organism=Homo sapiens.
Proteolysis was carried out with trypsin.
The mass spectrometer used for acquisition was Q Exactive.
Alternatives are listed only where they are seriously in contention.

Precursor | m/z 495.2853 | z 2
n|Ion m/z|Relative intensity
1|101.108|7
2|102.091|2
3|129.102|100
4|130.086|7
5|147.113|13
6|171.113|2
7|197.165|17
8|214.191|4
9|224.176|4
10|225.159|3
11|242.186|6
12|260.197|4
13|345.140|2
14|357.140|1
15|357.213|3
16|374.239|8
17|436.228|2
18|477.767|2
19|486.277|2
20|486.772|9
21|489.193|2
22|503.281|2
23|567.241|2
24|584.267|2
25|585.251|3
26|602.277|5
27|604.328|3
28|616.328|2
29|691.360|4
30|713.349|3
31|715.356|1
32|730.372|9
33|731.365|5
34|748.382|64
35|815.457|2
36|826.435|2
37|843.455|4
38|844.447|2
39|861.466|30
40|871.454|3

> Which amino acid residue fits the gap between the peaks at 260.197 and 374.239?
Observed difference: 114.042. Matching residue: asparagine (N). Residue mass: 114.043.

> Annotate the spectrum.
147.113: y1 | 260.197: y2 | 374.239: y3 | 503.281: y4 | 604.328: y5 | 691.360: y6 | 748.382: y7 | 861.466: y8 | 242.186: b2 | 616.328: b6 | 730.372: b7 | 843.455: b8 | 129.102: y1-H2O | 130.086: y1-NH3 | 357.213: y3-NH3 | 844.447: y8-NH3 | 224.176: b2-H2O | 225.159: b2-NH3 | 713.349: b7-NH3 | 826.435: b8-NH3 | 101.108: a1 | 214.191: a2 | 815.457: a8 | 486.277: prec-H2O^2+ | 486.772: prec-NH3^2+ | 171.113: int(IG) | 345.140: int(TEN)

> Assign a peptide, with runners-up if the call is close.
KIGSTENLK
Conf.: 99%
Close rivals: none close

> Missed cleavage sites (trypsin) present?
Total missed: 1 (after K1).